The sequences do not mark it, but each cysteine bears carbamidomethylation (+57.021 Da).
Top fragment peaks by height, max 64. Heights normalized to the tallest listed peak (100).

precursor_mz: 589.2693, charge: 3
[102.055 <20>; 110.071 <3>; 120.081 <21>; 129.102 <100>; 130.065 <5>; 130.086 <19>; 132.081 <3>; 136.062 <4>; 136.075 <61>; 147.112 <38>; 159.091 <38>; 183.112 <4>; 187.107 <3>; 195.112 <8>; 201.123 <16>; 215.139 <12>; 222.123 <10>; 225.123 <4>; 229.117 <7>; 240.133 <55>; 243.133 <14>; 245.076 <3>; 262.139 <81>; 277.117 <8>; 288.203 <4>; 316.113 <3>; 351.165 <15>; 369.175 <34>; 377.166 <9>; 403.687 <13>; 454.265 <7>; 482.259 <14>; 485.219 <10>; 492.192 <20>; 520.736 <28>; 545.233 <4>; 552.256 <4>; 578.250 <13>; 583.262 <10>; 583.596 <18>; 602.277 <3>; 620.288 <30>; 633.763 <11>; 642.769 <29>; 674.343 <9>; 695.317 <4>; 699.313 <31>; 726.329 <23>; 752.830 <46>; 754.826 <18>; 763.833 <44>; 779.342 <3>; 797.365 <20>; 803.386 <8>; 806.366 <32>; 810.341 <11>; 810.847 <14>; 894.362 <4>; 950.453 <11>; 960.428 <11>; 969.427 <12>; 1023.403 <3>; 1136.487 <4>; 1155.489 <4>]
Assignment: (-17.03)-QKELEDAYWKDDDK (99%)
Modified residues: cyclisation to pyroglutamate on the N-terminus
Formula: C78H112N18O29
Monoisotopic mass: 1764.7843 Da
Precursor mass error: +1.0 ppm
Explained intensity: 89%
Source protein: Coiled-coil domain-containing protein 124 (CCDC124, Q96CT7)
Order taken from the database: none
What each peak is:
m/z 102.055: E immonium
m/z 129.102: y1-H2O
m/z 130.086: y1-NH3
m/z 136.075: Y immonium
m/z 147.112: y1
m/z 159.091: W immonium
m/z 215.139: int(EL-CO)
m/z 222.123: b2-H2O
m/z 225.123: int(EL-H2O)
m/z 240.133: b2
m/z 243.133: int(EL)
m/z 245.076: int(ED)
m/z 262.139: y2
m/z 316.113: int(EDA)
m/z 351.165: b3-H2O
m/z 369.175: b3
m/z 377.166: y3
m/z 403.687: y6^2
m/z 454.265: a4
m/z 482.259: b4
m/z 485.219: y7^2
m/z 492.192: y4
m/z 520.736: y8^2
m/z 545.233: int(WKDD)
m/z 552.256: y13^3
m/z 578.250: y9^2
m/z 583.262: parent-H2O^3
m/z 583.596: parent-NH3^3
m/z 602.277: y5-H2O
m/z 620.288: y5
m/z 633.763: y10-H2O^2
m/z 642.769: y10^2
m/z 695.317: b11^2
m/z 699.313: y11^2
m/z 726.329: b6
m/z 752.830: b12^2
m/z 754.826: y12-H2O^2
m/z 763.833: y12^2
m/z 797.365: b7
m/z 806.366: y6
m/z 810.341: b13^2
m/z 810.847: b13^2 13C
m/z 960.428: b8
m/z 969.427: y7
m/z 1155.489: y9

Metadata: The biological source of the sample is Homo sapiens. Recorded for this sample: material: cells; strain: 143B.TK- and its rho0 derivative (mixed); method: SILAC labelling, Q Exactive; silac mix: rho0 cells versus parental 143B.TK- cells; fraction: pH 3. The protease here was trypsin. Fragmentation method: HCD.